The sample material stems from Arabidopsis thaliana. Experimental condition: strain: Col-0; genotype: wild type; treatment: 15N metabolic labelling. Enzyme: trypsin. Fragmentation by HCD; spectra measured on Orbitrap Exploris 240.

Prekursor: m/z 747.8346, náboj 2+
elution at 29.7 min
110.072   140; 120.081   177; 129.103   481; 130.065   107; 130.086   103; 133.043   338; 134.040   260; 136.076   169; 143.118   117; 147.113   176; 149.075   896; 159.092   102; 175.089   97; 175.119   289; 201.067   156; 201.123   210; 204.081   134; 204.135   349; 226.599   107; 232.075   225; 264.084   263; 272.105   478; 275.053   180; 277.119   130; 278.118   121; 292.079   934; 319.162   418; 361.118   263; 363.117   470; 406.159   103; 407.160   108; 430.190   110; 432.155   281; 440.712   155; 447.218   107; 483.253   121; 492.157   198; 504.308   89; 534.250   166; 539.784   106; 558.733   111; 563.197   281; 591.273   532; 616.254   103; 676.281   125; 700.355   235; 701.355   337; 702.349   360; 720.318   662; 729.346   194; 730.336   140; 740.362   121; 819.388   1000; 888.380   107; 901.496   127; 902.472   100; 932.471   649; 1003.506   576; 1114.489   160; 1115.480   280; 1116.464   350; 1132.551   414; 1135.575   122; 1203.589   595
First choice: MC[Carbamidomethyl]AEAIVEGSQN[Deamidated]GK
Confidence in the match: firm
Could also be: nothing close
Chemical formula: C59H99N17O24S2
Bond coverage: 12 of 13
From protein: Geranylgeranyl diphosphate reductase, chloroplastic (CHLP, Q9CA67)
Location: 355-368
Species: Arabidopsis thaliana
Precursor neutral mass: 1493.655 Da
Fragment matches:
129.103  y1-H2O
130.086  y1-NH3
133.043  imm(C(cam))
147.113  y1
204.081  int(C[Carbamidomethyl]A-CO)
204.135  y2
232.075  int(C[Carbamidomethyl]A)
264.084  a2
292.079  b2
319.162  y3
361.118  int(C[Carbamidomethyl]AE)
363.117  b3
430.190  y4-NH3
432.155  int(C[Carbamidomethyl]AEA)
447.218  y4
492.157  b4
534.250  y5
563.197  b5
591.273  y6
676.281  b6
720.318  y7
819.388  y8
932.471  y9
1003.506  y10
1132.551  y11
1203.589  y12